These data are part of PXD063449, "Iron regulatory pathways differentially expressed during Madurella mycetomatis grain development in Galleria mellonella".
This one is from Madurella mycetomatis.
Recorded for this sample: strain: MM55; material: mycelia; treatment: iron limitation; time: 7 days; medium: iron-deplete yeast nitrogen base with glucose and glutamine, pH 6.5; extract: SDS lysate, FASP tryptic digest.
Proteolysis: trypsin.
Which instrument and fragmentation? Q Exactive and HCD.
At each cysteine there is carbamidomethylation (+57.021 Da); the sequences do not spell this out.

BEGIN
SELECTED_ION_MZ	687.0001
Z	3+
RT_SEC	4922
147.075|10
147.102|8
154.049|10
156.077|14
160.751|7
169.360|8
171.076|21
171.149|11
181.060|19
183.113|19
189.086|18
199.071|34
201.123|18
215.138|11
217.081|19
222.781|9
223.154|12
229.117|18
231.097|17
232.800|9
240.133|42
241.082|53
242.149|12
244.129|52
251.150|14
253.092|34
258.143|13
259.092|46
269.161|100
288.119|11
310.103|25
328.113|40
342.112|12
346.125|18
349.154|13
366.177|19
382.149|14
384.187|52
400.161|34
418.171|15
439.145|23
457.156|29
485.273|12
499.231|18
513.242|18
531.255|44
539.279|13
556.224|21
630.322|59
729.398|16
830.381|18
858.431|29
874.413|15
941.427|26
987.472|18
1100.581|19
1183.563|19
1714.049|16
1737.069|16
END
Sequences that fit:
1. ESEEVEKQLEEVVFDHL 99%
Modifications: none
Calculated monoisotopic mass: 2057.9793 Da
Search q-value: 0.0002
Protein: mitochondrial processing peptidase (MMYC01_208510, A0A175VUV3)
Termini: one end was not made by the enzyme
Annotated peaks:
- a2, 189.086
- b2-18, 199.071
- EV-28 internal, 201.123
- b2, 217.081
- EV internal, 229.117
- EE-28 internal, 231.097
- EK-18 internal, 240.133
- EE-18 internal, 241.082
- QL internal, 242.149
- y2-18, 251.150
- DH internal, 253.092
- EK internal, 258.143
- EE internal, 259.092
- y2, 269.161
- b3-18, 328.113
- b3, 346.125
- y3-18, 366.177
- y3, 384.187
- FDH internal, 400.161
- b4-18, 457.156
- VEKQ internal, 485.273
- VFDH internal, 499.231
- y4-18, 513.242
- y4, 531.255
- b5-18, 556.224
- y5, 630.322
- y6, 729.398
- y7, 858.431
- b8-18, 941.427
- y8, 987.472
- b10-18, 1183.563